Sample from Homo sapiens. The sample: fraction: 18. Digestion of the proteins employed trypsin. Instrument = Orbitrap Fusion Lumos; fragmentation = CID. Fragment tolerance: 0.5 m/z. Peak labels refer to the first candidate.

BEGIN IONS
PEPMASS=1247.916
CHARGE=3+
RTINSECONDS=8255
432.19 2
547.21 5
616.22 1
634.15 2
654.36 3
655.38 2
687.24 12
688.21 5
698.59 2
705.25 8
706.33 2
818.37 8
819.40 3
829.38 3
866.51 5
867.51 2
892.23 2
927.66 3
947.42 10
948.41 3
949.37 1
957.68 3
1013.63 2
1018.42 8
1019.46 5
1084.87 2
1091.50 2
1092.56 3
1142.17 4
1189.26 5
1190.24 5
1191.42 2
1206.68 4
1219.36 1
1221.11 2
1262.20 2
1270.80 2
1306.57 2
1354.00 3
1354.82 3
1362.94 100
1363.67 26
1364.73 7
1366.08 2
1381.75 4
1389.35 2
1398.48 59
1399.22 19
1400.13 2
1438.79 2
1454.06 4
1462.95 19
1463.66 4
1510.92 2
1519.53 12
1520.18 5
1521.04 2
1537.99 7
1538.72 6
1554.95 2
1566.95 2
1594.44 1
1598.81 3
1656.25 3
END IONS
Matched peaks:
866.51: y6
1013.63: y7
927.66: y15++
1206.68: y20++
1362.94: y23++
1398.48: y24++
1462.95: y25++
1519.53: y26++
1656.25: y29++
432.19: b3
547.21: b4
705.25: b6
818.37: b7
947.42: b8
1018.42: b9
1566.95: b29++
687.24: b6-H2O
688.21: b6-H2O M+1
706.33: b6 M+1
867.51: y6 M+1
948.41: b8 M+1
1019.46: b9 M+1
Call: [+42.0106]-M[+15.9949]ELDSALEAPSQEDSNLSEELSHSAFGQAFSK[+229.1629]
Assignment confidence: 99%
Modified residues: acetylation on the N-terminus, oxidation on M1 and a TMT 6/10/11-plex tag on K32; From protein: TELO2-interacting protein 2 (TTI2, Q6NXR4); Protein positions: 1-32; Organism: Homo sapiens; Precursor neutral mass: 3740.726 Da; Residues the ladder does not order: M1-L3, S5-A6, P10-Q12, E13-L17, S18-A25, G27-A29, F30-K32